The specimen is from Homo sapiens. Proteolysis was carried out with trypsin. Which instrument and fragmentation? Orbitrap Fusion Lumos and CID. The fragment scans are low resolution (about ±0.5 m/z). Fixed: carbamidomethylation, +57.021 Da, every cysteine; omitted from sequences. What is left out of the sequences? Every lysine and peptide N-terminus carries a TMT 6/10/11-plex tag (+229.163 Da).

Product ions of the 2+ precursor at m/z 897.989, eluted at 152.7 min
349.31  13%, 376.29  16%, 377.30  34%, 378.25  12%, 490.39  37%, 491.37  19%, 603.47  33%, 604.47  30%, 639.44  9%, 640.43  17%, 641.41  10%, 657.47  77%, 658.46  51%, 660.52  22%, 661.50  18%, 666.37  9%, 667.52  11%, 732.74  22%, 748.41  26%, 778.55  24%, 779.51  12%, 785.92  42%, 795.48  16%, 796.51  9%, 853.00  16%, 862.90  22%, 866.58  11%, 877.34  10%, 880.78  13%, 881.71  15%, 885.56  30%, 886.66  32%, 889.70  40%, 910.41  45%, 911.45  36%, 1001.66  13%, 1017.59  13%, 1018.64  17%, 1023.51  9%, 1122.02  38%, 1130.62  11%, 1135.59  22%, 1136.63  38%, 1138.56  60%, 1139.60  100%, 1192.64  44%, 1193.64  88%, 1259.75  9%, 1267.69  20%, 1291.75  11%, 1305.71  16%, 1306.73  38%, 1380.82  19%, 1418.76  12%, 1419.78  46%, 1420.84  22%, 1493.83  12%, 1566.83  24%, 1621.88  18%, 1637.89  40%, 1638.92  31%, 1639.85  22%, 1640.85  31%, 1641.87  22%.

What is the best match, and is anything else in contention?
#1 FLLGPMEGSEEK (0.99)

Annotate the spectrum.
376.29 is y1, 778.55 is y5, 1135.59 is y8, 1192.64 is y9, 1305.71 is y10, 1418.76 is y11, 377.30 is b1, 490.39 is b2, 603.47 is b3, 660.52 is b4, 1017.59 is b7, 1419.78 is b11, 349.31 is a1, 378.25 is b1 iso1, 779.51 is y5 iso1, 1420.84 is b11 iso1

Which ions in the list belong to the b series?
b1, b2, b3, b4, b7 and b11.

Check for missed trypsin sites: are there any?
The peptide contains none.

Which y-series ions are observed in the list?
y1, y5, y8, y9, y10 and y11.